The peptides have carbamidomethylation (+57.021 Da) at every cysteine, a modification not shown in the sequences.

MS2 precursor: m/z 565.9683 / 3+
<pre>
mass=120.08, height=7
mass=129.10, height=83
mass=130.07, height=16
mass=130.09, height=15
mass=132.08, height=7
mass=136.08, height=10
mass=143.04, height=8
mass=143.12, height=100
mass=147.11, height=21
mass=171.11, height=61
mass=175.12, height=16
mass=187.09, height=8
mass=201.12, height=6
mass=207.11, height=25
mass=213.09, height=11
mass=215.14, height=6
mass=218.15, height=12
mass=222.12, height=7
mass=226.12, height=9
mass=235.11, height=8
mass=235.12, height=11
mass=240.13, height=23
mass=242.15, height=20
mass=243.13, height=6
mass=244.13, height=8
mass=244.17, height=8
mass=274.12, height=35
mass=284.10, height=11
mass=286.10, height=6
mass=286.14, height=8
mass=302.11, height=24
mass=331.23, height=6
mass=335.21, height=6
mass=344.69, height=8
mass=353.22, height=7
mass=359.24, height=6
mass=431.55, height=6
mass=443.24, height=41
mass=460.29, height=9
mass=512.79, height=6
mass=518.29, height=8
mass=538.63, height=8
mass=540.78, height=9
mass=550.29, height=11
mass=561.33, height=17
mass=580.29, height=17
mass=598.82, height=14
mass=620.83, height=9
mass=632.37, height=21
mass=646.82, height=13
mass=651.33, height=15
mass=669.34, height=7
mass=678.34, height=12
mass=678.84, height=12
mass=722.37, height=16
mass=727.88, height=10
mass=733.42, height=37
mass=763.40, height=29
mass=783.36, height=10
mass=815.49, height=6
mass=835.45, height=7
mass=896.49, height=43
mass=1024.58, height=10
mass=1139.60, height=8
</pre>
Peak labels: 175.12 y1 +R | 359.24 y3 +AL | 460.29 y4 +T | 561.33 y5 +T | 632.37 y6 +A | 733.42 y7 +T | 896.49 y8 +Y | 1024.58 y9 +K | 512.79 y9 2+ | 1139.60 y10 +D | 620.83 y11 2+ +T | 678.34 y12 2+ +D | 727.88 y13 2+ +V | 763.40 y14 2+ +A | 171.11 b2 +AV | 242.15 b3 +A | 669.34 b13 2+ | 143.12 a2 | 244.13 internal-DK | 286.14 internal-AVD | 136.08 imm(Y) | 678.84 y12 2+ 13C
Sequence: AVAVDTDKYTATTALR
Probability correct: 99%
PTMs: none
Formula: C73H122N20O26
Bond coverage: 13 of 15
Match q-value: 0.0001
Neutral mass: 1694.883 Da
Residues the ladder does not order: A1-V2, A14-L15

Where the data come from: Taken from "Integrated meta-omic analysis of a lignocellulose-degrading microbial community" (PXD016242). Recorded for this sample: organism: SEM1b microbial consortium (Ruminiclostridium thermocellum, Coprothermobacter proteolyticus, Methanothermobacter thermautotrophicus and others); material: cells from culture; medium: spruce cellulose medium; time: 18 h. Cleavage enzyme: trypsin. MS2 spectra: HCD, acquired on Q Exactive.